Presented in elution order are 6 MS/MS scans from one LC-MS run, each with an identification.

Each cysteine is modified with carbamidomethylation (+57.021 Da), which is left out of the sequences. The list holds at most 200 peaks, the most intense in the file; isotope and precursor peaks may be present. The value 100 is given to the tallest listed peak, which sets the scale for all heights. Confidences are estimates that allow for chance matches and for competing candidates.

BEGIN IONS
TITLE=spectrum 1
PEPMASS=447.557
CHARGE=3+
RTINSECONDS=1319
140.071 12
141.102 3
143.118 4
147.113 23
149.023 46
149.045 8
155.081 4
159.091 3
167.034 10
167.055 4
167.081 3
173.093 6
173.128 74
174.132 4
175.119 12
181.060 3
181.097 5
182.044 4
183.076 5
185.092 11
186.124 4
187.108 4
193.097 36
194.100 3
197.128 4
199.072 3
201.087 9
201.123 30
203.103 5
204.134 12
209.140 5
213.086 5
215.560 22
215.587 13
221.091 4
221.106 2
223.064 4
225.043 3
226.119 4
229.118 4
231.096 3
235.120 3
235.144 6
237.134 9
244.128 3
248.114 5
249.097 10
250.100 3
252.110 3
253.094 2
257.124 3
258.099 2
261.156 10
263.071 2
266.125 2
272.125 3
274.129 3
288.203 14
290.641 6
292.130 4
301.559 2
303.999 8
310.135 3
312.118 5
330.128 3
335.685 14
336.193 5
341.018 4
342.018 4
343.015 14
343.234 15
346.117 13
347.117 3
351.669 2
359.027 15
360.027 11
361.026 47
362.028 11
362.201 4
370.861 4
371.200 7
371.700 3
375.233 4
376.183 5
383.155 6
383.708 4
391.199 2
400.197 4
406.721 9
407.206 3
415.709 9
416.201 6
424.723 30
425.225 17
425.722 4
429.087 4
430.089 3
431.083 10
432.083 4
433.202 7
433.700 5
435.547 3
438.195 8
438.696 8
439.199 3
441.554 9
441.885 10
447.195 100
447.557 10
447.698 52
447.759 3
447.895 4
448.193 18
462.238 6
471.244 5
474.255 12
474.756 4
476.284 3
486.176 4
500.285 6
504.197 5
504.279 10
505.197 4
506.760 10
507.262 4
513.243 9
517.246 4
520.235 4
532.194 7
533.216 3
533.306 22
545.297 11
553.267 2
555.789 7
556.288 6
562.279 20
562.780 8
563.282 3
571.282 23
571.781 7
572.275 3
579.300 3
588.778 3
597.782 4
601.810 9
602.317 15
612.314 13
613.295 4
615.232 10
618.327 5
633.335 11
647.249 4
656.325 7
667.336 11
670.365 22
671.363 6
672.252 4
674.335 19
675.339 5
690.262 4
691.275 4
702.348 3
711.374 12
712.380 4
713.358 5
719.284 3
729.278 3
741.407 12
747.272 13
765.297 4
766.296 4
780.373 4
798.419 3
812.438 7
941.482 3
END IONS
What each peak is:
147.11	y1
203.10	a2
213.09	b2-H2O
231.10	b2
244.13	y2-H2O
257.12	y4^2
370.86	y9^3
376.18	y3
424.72	y7^2
425.23	y7^2+i
441.55	precursor-H2O^3
441.89	precursor-NH3^3
447.56	precursor^3
447.90	precursor^3+i
474.26	y8^2
474.76	y8^2+i
513.24	y4
555.79	y9^2
556.29	y9^2+i
588.78	b10-H2O^2
597.78	b10^2
612.31	y5
711.37	y6
712.38	y6+i
Interpretation: ETYVHVVHNDK
Certainty: 90%
Calculated monoisotopic mass: 1339.6521 Da
Share of listed intensity explained: 13%
Species: Bos taurus

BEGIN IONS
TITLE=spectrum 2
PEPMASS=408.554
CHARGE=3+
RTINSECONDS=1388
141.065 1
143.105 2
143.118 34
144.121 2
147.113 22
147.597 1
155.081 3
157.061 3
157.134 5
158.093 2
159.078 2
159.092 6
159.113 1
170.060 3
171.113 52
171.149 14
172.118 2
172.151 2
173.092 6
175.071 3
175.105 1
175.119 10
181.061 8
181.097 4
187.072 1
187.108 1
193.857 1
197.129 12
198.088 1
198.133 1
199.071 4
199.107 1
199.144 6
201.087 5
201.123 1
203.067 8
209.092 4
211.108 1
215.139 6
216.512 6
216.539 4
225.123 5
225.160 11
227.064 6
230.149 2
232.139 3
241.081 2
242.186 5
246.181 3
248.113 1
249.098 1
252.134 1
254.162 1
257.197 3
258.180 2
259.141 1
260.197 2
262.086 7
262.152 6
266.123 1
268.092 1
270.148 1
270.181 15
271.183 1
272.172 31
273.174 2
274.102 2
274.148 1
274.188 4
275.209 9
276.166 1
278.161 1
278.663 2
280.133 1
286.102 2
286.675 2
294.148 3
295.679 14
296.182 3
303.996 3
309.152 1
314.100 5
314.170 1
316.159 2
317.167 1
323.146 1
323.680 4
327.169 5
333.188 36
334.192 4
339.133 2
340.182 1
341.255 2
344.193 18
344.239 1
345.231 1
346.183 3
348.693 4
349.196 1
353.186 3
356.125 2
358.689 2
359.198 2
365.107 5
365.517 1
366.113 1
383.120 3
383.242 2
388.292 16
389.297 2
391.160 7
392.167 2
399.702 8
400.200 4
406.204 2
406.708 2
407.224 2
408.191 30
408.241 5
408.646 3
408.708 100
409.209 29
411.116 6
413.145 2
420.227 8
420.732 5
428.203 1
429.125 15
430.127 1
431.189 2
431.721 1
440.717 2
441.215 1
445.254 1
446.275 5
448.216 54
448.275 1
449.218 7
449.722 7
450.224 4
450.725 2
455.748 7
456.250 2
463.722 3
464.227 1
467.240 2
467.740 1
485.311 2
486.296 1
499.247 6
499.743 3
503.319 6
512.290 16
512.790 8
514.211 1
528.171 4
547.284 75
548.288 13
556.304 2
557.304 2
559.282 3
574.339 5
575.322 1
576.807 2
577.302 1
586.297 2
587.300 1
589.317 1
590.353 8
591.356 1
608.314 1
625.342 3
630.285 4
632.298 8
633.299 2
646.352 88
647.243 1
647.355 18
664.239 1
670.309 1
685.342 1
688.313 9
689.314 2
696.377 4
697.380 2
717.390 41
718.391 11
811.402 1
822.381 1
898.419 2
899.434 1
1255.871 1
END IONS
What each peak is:
158.09	y1-NH3
173.09	a2
175.12	y1
181.10	y3^2
201.09	b2
232.14	y2
314.17	b3
420.23	y8^2
420.73	y8^2+i
455.75	y9^2
456.25	y9^2+i
512.29	y10^2
512.79	y10^2+i
576.81	y11^2
586.30	y6
587.30	y6+i
Interpretation: AELAPRPGAEGR
Certainty: 90%
Calculated monoisotopic mass: 1222.6418 Da
Share of listed intensity explained: 6%
Species: Bos taurus

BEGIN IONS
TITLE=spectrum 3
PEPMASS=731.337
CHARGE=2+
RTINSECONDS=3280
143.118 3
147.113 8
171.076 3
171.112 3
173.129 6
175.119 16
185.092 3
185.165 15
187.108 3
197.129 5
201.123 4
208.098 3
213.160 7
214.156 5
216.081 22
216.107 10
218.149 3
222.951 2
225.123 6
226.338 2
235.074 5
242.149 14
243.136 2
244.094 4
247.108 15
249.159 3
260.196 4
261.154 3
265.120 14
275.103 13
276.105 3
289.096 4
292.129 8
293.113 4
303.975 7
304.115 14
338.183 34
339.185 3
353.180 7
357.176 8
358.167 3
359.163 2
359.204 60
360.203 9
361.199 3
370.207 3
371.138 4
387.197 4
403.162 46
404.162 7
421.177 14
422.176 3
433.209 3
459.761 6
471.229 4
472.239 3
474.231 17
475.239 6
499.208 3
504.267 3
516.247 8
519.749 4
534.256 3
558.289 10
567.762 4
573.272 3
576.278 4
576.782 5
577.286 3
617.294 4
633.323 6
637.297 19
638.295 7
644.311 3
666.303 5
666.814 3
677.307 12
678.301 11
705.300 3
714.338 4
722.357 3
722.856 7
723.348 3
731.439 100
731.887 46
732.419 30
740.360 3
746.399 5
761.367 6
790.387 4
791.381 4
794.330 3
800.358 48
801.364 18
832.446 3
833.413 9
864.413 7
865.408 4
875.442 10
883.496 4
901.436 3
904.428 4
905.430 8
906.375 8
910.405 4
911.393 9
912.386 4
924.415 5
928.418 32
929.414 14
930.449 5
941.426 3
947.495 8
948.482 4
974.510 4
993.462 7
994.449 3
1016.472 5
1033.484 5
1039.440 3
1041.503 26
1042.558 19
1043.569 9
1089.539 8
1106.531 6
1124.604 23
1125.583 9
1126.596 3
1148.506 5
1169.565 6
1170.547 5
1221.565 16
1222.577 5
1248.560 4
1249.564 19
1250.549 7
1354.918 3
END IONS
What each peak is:
175.12	y1
265.12	a2
275.10	b2-H2O
276.11	b2-H2O+i
293.11	b2
359.20	y3
360.20	y3+i
370.21	internal QLQ
403.16	b3-H2O
404.16	b3-H2O+i
421.18	b3
422.18	b3+i
474.23	y4
516.25	b4-H2O
534.26	b4
576.28	y9-H2O^2
576.78	y9-H2O^2+i
577.29	y9-H2O^2+2i
637.30	y5
638.30	y5+i
644.31	b5-H2O
666.81	y10^2
800.36	y6
801.36	y6+i
910.41	y7-H2O
911.39	y7-NH3
928.42	y7
929.41	y7+i
1041.50	y8
1169.57	y9
Interpretation: EYQLQYYDPSR
Certainty: 99%
Calculated monoisotopic mass: 1460.6572 Da
Share of listed intensity explained: 34%
Looks chimeric with: LVTDQNISDNWR (2+), giving b2 213.16, y2 361.20, y3 475.24, y6 790.39, y7 904.43, y10 1248.56

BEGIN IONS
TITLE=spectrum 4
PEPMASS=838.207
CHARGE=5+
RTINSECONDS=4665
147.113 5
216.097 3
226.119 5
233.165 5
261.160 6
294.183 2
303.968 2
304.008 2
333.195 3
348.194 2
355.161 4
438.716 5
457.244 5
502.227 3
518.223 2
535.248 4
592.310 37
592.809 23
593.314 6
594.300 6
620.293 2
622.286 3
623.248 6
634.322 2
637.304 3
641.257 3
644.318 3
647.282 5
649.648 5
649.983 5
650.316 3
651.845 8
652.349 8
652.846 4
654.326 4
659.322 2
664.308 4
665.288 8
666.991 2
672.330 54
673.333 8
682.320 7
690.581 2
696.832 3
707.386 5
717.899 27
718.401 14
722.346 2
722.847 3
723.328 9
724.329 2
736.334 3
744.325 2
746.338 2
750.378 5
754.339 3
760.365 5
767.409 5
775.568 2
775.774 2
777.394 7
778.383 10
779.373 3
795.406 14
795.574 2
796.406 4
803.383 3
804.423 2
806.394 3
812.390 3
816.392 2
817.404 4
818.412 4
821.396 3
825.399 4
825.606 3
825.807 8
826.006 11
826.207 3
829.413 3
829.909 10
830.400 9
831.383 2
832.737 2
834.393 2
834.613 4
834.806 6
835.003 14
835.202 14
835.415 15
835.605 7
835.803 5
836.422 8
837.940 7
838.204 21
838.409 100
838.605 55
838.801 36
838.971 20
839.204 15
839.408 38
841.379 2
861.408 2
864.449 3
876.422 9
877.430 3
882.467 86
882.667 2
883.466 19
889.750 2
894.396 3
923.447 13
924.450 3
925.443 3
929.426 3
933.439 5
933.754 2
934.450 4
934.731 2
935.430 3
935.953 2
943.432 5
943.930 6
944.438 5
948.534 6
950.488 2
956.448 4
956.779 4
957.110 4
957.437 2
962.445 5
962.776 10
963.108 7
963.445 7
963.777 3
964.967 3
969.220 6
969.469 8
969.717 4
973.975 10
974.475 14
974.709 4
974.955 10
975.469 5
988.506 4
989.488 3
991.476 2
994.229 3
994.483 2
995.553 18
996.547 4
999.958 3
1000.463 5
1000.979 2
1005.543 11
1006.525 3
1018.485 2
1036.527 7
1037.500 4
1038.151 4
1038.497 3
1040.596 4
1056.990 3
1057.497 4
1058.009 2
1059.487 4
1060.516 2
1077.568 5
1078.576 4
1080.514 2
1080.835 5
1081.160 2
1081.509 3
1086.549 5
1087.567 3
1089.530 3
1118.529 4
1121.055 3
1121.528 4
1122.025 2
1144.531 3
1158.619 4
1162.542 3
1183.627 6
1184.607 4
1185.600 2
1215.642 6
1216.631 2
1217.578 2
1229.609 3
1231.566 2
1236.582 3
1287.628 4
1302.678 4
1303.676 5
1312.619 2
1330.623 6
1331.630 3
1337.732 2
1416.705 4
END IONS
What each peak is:
147.11	y1
216.10	b2
294.18	y2
457.24	y3
594.30	y4
649.65	y16^3
649.98	y16^3+i
650.32	y16^3+2i
651.85	y10^2
652.35	y10^2+i
652.85	y10^2+2i
666.99	b17^3
707.39	y5
744.33	b12^2
816.39	y13-H2O^2
818.41	y6-NH3
825.40	y13^2
834.61	precursor-H2O^5
834.81	precursor-NH3^5
835.00	precursor-NH3^5+i
835.20	precursor-NH3^5+2i
838.20	precursor^5
889.75	b23^3
925.44	y15^2
933.44	b24^3
943.43	b16^2
943.93	b16^2+i
944.44	b16^2+2i
948.53	y7
962.45	b25^3
962.78	b25^3+i
963.11	b25^3+2i
963.45	b25^3+3i
964.97	y16-H2O^2
973.98	y16^2
974.48	y16^2+i
989.49	y25^3
999.96	b17^2
1000.46	b17^2+i
1056.99	b18^2
1057.50	b18^2+i
1077.57	y8
1078.58	y8+i
1080.51	b28^3
1121.06	b19^2
1229.61	y21^2
1302.68	y10
1303.68	y10+i
Interpretation: NTVHDQEHIM[Oxidation]EHLEGVINKPEAEMSPQELQLHYFK
Certainty: 90%
Calculated monoisotopic mass: 4185.9888 Da
Share of listed intensity explained: 19%
Looks chimeric with: FLSNGYIPIPGQQDK (2+), giving b2 261.16, b3 348.19, y6 672.33, b6 682.32, b7 795.41, y8 882.47, y9 995.55, b9 1005.54, y10 1158.62, y11 1215.64, y13 1416.71

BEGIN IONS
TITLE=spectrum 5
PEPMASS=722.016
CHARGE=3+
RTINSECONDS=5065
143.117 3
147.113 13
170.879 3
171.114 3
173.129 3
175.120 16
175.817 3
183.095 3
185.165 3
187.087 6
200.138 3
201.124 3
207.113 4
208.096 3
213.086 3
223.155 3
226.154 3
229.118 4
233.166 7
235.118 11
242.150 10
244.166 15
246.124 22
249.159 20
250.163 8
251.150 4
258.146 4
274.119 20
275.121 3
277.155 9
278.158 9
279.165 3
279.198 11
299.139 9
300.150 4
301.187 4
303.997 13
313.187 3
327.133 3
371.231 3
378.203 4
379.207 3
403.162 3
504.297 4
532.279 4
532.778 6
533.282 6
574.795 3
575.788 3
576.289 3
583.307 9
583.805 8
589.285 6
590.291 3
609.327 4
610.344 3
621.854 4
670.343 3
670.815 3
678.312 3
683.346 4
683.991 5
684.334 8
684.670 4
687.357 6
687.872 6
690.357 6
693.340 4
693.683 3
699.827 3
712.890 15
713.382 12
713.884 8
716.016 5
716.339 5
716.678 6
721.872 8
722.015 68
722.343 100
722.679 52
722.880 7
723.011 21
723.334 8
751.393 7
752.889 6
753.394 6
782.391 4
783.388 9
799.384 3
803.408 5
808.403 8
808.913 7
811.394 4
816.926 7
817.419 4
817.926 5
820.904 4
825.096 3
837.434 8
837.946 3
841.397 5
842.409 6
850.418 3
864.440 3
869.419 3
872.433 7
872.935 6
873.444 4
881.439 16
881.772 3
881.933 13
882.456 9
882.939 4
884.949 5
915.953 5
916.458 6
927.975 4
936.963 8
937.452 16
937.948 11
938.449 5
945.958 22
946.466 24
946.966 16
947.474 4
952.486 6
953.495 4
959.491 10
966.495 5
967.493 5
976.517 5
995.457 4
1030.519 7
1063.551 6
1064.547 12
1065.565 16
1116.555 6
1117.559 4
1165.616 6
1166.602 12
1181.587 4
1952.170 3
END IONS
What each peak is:
175.12	y1
246.12	a2
274.12	b2
275.12	b2+i
279.20	y4^2
403.16	b3
621.85	y10^2
687.36	y11^2
716.02	precursor-H2O^3
716.34	precursor-NH3^3
716.68	precursor-NH3^3+i
722.02	precursor^3
722.34	precursor^3+i
722.68	precursor^3+2i
723.01	precursor^3+3i
752.89	y12^2
753.39	y12^2+i
808.40	y13-NH3^2
816.93	y13^2
872.43	y14-H2O^2
872.94	y14-H2O^2+i
881.44	y14^2
936.96	y15-H2O^2
937.45	y15-NH3^2
937.95	y15-NH3^2+i
938.45	y15-NH3^2+2i
945.96	y15^2
946.47	y15^2+i
946.97	y15^2+2i
947.47	y15^2+3i
995.46	b16^2
Interpretation: SWEEQMMEVGREDLIRR
Certainty: 99%
Calculated monoisotopic mass: 2163.0201 Da
Share of listed intensity explained: 45%
Species: Bos taurus

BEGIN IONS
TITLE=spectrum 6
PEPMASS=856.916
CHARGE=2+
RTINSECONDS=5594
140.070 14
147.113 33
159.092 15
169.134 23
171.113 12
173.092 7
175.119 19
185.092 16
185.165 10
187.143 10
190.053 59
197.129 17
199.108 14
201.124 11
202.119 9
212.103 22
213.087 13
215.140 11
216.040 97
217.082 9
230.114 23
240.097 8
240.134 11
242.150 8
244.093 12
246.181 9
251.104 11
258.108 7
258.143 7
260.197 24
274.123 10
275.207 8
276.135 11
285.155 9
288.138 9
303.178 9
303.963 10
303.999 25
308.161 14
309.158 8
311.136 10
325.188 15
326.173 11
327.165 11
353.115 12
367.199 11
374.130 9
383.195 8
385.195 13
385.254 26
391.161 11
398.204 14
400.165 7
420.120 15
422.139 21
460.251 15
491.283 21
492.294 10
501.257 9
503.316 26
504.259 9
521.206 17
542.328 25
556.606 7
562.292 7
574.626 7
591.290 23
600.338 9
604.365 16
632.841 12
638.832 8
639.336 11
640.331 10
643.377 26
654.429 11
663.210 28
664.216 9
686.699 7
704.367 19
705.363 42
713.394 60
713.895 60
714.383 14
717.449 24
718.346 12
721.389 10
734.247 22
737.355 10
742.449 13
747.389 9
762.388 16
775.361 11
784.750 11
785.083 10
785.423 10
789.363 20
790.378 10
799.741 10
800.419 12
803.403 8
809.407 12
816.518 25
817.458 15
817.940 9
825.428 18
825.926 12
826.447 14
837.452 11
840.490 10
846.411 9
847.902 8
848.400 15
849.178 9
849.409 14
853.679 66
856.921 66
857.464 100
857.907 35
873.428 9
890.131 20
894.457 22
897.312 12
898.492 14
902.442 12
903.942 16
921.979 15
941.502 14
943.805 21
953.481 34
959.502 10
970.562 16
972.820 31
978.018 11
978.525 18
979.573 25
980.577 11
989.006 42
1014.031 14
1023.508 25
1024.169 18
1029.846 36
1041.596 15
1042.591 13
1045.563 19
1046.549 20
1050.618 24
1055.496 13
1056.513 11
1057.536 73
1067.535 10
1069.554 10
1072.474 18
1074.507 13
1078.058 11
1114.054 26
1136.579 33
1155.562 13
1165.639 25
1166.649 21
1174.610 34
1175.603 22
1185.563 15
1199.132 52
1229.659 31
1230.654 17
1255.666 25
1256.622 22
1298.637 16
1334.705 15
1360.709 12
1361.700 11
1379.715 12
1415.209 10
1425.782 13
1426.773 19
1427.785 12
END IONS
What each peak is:
147.11	y1
190.05	b1
353.12	b2
367.20	y3
422.14	b3-H2O
504.26	y4
521.21	b4-H2O
591.29	y5
704.37	y6
762.39	y13^2
800.42	y7-NH3
817.46	y7
847.90	precursor-H2O^2
848.40	precursor-NH3^2
1045.56	y9
1174.61	y10
1255.67	y11-H2O
1360.71	y12
Interpretation: [Acetyl]-M[Oxidation]YSVEDLLISHGYK
Certainty: 90%
Calculated monoisotopic mass: 1711.8127 Da
Share of listed intensity explained: 11%
Species: Bos taurus

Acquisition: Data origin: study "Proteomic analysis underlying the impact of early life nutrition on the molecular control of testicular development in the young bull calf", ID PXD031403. The origin of the sample is Bos taurus. Digest: trypsin. Recorded with HCD fragmentation (instrument: Q Exactive).